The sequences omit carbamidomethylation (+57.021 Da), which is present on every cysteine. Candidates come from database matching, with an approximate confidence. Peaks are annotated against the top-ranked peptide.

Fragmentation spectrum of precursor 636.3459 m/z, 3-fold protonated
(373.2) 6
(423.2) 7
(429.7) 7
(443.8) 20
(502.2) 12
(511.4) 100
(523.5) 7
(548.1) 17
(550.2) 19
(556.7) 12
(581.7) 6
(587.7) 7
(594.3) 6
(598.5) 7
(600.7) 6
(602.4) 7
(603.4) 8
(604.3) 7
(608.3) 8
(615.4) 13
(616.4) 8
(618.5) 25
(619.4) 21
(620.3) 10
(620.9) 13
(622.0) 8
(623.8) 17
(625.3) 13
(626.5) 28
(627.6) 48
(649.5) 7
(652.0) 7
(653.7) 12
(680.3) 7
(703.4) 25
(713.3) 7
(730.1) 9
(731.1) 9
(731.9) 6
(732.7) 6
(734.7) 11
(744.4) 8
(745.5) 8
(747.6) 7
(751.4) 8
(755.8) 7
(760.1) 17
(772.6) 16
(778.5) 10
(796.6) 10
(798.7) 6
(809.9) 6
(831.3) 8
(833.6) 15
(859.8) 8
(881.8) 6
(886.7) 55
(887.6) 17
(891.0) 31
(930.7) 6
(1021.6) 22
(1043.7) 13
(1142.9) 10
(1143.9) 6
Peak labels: nothing assigned
Call: unassigned
Measured neutral mass: 1906.016 Da

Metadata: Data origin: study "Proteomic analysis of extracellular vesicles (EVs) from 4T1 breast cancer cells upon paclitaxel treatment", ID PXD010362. organism=Mus musculus. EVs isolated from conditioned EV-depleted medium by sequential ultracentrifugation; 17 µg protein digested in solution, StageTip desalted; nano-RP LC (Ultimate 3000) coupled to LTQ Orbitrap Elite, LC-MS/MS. Sample details: strain: 4T1; material: extracellular vesicles; treatment: vehicle (cremophor); time: 72 h; medium: EV-depleted medium with 5% FBS. For these measurements the instrument was LTQ Orbitrap Elite. Low-resolution MS/MS; allow 0.5 m/z on fragment masses.